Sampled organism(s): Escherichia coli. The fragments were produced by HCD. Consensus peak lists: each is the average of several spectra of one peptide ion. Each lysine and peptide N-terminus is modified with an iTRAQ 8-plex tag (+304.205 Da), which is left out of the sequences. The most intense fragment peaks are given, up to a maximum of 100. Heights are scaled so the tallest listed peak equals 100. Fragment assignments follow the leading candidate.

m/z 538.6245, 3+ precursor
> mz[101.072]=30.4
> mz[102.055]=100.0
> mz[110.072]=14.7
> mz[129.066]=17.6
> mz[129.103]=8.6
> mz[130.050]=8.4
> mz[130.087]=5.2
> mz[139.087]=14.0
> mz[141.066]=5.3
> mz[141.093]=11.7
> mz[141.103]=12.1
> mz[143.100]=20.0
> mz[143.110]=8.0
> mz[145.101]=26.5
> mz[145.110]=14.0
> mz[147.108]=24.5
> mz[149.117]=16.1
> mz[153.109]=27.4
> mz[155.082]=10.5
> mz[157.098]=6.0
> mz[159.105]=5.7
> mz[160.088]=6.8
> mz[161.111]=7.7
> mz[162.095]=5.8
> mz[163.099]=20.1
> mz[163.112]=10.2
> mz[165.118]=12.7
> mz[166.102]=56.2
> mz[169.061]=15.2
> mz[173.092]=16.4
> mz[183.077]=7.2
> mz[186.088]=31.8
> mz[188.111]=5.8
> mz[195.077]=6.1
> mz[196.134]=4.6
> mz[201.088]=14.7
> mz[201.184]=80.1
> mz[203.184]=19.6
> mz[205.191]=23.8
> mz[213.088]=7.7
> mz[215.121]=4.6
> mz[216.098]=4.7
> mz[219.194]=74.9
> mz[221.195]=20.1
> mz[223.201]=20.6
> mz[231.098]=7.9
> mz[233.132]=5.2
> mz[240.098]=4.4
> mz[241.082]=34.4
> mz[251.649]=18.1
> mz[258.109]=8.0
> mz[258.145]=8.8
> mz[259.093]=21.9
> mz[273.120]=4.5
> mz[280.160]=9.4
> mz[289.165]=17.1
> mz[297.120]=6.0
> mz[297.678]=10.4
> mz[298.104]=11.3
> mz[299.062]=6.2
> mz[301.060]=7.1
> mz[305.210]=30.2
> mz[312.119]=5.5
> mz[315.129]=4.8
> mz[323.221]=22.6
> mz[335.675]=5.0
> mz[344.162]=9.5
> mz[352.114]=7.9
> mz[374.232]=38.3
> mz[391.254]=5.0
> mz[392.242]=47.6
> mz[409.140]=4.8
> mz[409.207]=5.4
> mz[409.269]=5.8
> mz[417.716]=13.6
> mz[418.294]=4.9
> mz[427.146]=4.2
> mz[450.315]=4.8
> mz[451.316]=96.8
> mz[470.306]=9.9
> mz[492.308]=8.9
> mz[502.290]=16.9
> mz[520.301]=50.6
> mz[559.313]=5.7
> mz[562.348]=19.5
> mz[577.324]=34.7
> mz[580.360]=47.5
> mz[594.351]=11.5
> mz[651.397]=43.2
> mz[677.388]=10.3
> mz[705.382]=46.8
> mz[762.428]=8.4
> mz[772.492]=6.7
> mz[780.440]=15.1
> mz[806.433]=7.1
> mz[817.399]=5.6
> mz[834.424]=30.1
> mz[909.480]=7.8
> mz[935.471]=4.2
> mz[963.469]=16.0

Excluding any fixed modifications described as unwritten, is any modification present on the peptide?
Modifications to report: none.

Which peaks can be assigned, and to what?
101.072 (imm. Q) | 102.055 (imm. E) | 297.120 (int(GQE-H2O)) | 305.210 (whole tag) | 315.129 (int(GQE)) | 392.242 (b1) | 451.316 (y1) | 492.308 (a2) | 502.290 (b2-H2O) | 520.301 (b2) | 559.313 (b3-H2O) | 562.348 (y2-H2O) | 577.324 (b3) | 580.360 (y2) | 651.397 (y3) | 677.388 (a4) | 705.382 (b4) | 762.428 (y4-H2O) | 780.440 (y4) | 806.433 (a5) | 817.399 (b5-NH3) | 834.424 (b5) | 909.480 (y5) | 935.471 (a6) | 963.469 (b6)

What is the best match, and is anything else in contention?
SQGQEEAEK
P(correct): 0.99

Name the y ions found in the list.
y1, y2, y3, y4 and y5.